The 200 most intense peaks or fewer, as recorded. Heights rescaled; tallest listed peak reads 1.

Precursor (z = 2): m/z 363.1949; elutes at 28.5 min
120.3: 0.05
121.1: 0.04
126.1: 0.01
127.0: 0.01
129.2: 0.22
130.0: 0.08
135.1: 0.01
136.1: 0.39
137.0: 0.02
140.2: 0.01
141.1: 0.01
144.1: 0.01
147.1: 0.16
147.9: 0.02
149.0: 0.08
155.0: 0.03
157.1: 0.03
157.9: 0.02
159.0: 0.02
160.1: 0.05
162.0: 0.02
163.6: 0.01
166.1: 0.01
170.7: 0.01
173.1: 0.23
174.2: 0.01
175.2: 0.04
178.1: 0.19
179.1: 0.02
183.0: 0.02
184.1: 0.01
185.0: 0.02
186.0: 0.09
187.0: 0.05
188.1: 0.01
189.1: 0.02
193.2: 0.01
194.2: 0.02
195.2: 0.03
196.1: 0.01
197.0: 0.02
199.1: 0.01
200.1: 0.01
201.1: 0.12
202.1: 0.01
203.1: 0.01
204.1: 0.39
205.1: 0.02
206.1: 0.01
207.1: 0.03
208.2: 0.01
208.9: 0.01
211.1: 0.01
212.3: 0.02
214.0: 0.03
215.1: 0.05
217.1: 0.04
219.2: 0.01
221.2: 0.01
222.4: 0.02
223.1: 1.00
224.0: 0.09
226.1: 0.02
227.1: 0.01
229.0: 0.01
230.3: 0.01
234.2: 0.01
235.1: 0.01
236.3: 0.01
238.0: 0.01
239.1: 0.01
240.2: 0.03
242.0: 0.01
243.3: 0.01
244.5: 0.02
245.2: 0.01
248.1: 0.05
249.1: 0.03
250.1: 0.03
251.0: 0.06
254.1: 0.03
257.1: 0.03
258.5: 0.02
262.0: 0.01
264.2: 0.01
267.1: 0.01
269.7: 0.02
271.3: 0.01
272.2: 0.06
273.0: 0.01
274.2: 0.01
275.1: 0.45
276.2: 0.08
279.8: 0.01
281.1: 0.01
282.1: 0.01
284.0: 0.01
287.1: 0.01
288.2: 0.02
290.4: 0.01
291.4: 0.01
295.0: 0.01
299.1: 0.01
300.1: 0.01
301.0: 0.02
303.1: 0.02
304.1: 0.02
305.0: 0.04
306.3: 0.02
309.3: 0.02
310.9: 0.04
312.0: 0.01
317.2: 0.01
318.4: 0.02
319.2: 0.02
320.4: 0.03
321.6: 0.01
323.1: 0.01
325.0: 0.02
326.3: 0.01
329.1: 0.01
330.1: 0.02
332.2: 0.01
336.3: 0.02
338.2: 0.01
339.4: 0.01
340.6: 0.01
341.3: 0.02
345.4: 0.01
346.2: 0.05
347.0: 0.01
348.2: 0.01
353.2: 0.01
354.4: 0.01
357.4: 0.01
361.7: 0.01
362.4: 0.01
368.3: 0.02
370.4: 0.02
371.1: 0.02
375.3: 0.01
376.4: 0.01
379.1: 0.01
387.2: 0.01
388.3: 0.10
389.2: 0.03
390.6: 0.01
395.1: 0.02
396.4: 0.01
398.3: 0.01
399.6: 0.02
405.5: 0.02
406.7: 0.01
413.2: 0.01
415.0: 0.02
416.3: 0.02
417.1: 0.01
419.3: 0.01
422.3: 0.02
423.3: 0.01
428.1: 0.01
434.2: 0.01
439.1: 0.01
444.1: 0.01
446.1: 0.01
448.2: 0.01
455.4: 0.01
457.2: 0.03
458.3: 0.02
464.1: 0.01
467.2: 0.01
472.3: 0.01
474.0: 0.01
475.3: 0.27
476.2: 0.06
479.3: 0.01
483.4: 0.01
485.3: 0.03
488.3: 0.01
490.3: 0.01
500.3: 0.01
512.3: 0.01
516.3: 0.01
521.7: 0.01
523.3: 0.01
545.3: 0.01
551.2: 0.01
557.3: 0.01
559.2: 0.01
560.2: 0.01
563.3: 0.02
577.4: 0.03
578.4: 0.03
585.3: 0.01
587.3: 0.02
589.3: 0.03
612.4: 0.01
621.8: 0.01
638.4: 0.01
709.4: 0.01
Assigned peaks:
  129.2 y1-18
  136.1 imm Y
  147.1 y1
  186.0 y2-18
  204.1 y2
  223.1 a2
  251.0 b2
  257.1 y3-18
  275.1 y3
  388.3 y4
  389.2 y4 M+1
  475.3 y5
  476.2 y5 M+1
Peptide call: SYSLAGK
Probability correct: 95%
Other possibilities: nothing close
Calculated monoisotopic mass: 724.3756 Da; Explained intensity: 46%; Backbone bonds with an ion: 5 of 6; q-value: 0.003

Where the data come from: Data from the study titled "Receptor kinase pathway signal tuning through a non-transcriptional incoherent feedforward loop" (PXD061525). The sample analysed here came from Arabidopsis thaliana. Proteins were cut into peptides with trypsin. The measurements were made on Orbitrap Fusion. Low-resolution MS/MS; allow 0.5 m/z on fragment masses.